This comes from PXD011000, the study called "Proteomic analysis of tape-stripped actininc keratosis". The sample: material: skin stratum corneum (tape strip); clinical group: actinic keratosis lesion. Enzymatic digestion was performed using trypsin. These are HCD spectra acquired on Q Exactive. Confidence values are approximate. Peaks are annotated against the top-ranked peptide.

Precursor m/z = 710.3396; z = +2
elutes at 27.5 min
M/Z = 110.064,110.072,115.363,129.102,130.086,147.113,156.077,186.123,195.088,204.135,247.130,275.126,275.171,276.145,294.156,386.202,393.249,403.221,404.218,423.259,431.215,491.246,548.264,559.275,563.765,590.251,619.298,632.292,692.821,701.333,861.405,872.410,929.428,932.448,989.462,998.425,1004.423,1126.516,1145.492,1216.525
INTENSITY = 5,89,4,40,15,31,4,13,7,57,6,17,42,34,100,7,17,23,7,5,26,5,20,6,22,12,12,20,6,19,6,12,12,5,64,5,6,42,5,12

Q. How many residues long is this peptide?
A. A total of 15 residues.

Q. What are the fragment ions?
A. 110.072 (H immonium) | 129.102 (a2) | 130.086 (y1-NH3) | 147.113 (y1) | 186.123 (y2-H2O) | 195.088 (internal HG) | 204.135 (y2) | 247.130 (internal HH-CO) | 275.126 (internal HH) | 275.171 (y3) | 276.145 (b3-H2O) | 294.156 (b3) | 386.202 (y4-H2O) | 403.221 (a4) | 404.218 (y4) | 431.215 (b4) | 491.246 (y5) | 548.264 (y6) | 559.275 (b6) | 563.765 (y12^2) | 619.298 (y7) | 632.292 (y13^2) | 701.333 (prec-H2O^2) | 861.405 (y9) | 872.410 (b9) | 929.428 (b10) | 932.448 (y10) | 989.462 (y11) | 1126.516 (y12) | 1145.492 (b12) | 1216.525 (b13)

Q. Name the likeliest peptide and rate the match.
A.
1) GVHHGANQAGSEAGK	0.99